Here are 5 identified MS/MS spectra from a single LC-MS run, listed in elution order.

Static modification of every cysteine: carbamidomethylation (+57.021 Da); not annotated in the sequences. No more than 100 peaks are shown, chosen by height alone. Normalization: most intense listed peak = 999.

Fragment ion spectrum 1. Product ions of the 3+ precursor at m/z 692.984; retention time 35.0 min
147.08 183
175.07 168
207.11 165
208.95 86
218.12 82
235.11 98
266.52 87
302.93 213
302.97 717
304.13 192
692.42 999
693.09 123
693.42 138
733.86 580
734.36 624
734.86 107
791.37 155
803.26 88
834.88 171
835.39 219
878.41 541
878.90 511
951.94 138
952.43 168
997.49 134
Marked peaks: 734.36 [y13 2+ M+1] | 733.86 [y13 2+] | 878.41 [y16 2+] | 878.90 [y16 2+ M+1] | 835.39 [y15 2+ M+1] | 304.13 [b3-H2O] | 147.08 [a2] | 834.88 [y15 2+] | 175.07 [b2] | 207.11 [internal-SF-CO] | 791.37 [y14 2+] | 951.94 [y17 2+] | 997.49 [y9] | 734.86 [y13 2+ M+2] | 235.11 [internal-SF]
Putative peptide: SSFSSDPDEKAQDSKAYSK
Chance of being right: 0.90
Formula: C87H133N23O36
Cleavages seen: 6 of 18
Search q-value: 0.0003
Precursor neutral mass: 2075.930 Da

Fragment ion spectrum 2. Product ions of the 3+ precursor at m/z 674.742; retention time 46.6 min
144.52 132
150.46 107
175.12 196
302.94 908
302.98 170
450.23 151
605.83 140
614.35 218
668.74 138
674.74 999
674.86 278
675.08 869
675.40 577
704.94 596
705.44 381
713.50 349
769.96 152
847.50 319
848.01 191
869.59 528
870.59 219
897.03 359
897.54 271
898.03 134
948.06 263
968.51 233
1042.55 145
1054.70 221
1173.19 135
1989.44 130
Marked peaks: 674.74 [p 3+] | 675.08 [p 3+ M+1] | 704.94 [y14 2+] | 869.59 [y8] | 897.03 [y18 2+] | 713.50 [y6] | 847.50 [y17 2+] | 897.54 [y18 2+ M+1] | 968.51 [b10] | 1054.70 [y10] | 870.59 [y8 M+1] | 614.35 [b6] | 175.12 [y1] | 848.01 [y17 2+ M+1] | 605.83 [b13 2+] | 668.74 [p-H2O 3+]
Putative peptide: KTVGVEPAADGKGVVVVIKR
Chance of being right: 0.90
Formula: C90H160N26O26
Cleavages seen: 8 of 19
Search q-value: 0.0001
Precursor neutral mass: 2021.204 Da

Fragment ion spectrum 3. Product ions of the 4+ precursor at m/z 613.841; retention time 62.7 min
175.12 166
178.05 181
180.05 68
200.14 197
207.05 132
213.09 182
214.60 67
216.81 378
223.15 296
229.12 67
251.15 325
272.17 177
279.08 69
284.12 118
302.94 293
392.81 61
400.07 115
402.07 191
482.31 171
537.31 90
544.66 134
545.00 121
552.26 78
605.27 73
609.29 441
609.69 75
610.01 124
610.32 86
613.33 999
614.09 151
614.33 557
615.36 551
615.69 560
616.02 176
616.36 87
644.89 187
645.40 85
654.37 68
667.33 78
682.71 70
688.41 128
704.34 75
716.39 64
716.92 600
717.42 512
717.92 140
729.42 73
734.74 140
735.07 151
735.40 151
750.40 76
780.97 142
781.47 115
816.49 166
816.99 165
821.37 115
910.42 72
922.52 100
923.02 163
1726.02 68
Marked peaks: 716.92 [y13 2+] | 717.42 [y13 2+ M+1] | 609.29 [b6] | 251.15 [b2] | 223.15 [a2] | 200.14 [internal-AK] | 644.89 [y11 2+] | 213.09 [internal-DP] | 482.31 [y8 2+] | 175.12 [y1] | 816.49 [y15 2+] | 816.99 [y15 2+ M+1] | 735.07 [y21 3+ M+1] | 780.97 [y14 2+] | 734.74 [y21 3+] | 717.92 [y13 2+ M+2] | 544.66 [y15 3+] | 688.41 [y12 2+] | 545.00 [y15 3+ M+1] | 284.12 [internal-PDA] | 781.47 [y14 2+ M+1] | 821.37 [b8] | 645.40 [y11 2+ M+1] | 682.71 [y19 3+] | 229.12 [internal-ID]
Putative peptide: HLGVSDPDAKGSPIDVLHGLIRR
Chance of being right: 0.90
Formula: C107H178N34O32
Cleavages seen: 10 of 22
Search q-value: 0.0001
Precursor neutral mass: 2451.335 Da

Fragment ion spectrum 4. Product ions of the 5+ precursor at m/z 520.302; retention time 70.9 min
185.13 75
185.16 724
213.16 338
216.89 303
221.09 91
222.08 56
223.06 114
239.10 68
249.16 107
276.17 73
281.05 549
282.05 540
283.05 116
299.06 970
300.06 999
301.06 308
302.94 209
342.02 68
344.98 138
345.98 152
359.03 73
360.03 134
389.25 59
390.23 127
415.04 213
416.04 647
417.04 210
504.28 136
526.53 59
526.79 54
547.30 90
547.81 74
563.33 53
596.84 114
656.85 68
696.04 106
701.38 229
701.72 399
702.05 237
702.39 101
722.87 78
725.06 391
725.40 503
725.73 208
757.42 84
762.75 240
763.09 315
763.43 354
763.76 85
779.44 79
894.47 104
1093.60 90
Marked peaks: 185.16 [a2] | 725.40 [y19 3+ M+1] | 701.72 [y18 3+ M+1] | 725.06 [y19 3+] | 213.16 [b2] | 763.09 [y20 3+ M+1] | 762.75 [y20 3+] | 702.05 [y18 3+ M+2] | 701.38 [y18 3+] | 725.73 [y19 3+ M+2] | 504.28 [y4] | 390.23 [y6 2+] | 596.84 [y10 2+] | 894.47 [y7] | 547.30 [y9 2+] | 1093.60 [y9] | 779.44 [y6] | 547.81 [y9 2+ M+1] | 276.17 [y2] | 389.25 [y3]
Putative peptide: VLVLAPTRELANQVAKDFKDITR
Chance of being right: 0.99
Formula: C116H197N33O34
Cleavages seen: 11 of 22
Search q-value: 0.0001
Precursor neutral mass: 2596.474 Da

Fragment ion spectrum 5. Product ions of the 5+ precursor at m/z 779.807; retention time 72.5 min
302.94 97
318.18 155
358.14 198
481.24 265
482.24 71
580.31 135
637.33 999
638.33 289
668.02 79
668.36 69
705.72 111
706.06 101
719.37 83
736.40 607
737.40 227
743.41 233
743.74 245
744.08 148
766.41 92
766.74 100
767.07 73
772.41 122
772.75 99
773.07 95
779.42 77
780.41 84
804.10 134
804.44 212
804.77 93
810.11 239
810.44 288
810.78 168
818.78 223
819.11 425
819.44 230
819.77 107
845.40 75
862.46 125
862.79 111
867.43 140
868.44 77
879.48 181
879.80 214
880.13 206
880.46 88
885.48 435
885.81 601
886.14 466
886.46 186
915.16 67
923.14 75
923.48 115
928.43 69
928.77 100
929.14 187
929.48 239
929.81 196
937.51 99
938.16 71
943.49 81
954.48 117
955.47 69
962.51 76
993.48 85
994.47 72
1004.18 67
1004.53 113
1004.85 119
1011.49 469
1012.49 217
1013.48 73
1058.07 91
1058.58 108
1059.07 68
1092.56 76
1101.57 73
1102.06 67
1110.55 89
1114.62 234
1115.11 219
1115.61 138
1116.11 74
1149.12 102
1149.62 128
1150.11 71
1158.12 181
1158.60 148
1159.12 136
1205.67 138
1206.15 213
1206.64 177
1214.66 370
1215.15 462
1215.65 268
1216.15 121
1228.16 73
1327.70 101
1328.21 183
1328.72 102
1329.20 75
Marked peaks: 637.33 [y6] | 736.40 [y7] | 885.81 [b23 3+ M+1] | 1011.49 [y10] | 886.14 [b23 3+ M+2] | 1215.15 [b21 2+ M+1] | 885.48 [b23 3+] | 1214.66 [b21 2+] | 638.33 [y6 M+1] | 810.44 [b21 3+ M+1] | 1215.65 [b21 2+ M+2] | 481.24 [y4] | 929.48 [b24 3+ M+1] | 810.11 [b21 3+] | 737.40 [y7 M+1] | 1012.49 [y10 M+1] | 1206.15 [b21-NH3 2+] | 358.14 [internal-PME] | 929.81 [b24 3+ M+2] | 929.14 [b24 3+] | 1328.21 [b23 2+ M+1] | 1158.12 [b20 2+] | 810.78 [b21 3+ M+2] | 318.18 [y3] | 867.43 [y8] | 580.31 [y5] | 1149.62 [b20-H2O 2+ M+1] | 772.41 [b20 3+] | 1216.15 [b21 2+ M+3] | 954.48 [y9] | 1149.12 [b20-H2O 2+] | 1328.72 [b23 2+ M+2] | 1327.70 [b23 2+] | 772.75 [b20 3+ M+1] | 1110.55 [y11] | 993.48 [y10-H2O] | 719.37 [y7-NH3] | 868.44 [y8 M+1] | 1092.56 [y11-H2O] | 1101.57 [b19 2+] | 994.47 [y10-H2O M+1] | 482.24 [y4 M+1] | 1102.06 [b19 2+ M+1]
Putative peptide: EAPPMEKPEVVKTHLRDMIILPEMVGSMVGVYNGK
Chance of being right: 0.90
Formula: C172H284N44O50S4
Cleavages seen: 13 of 34
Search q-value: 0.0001
Precursor neutral mass: 3893.999 Da

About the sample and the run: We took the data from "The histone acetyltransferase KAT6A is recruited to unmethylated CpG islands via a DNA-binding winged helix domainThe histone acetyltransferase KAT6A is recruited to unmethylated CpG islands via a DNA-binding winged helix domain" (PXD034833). The analysed material came from Homo sapiens. Experimental condition: strain: HEK293; material: cells; extract: FLAG immunoprecipitation. Digestion enzyme: trypsin. Acquisition: HCD on Q Exactive HF.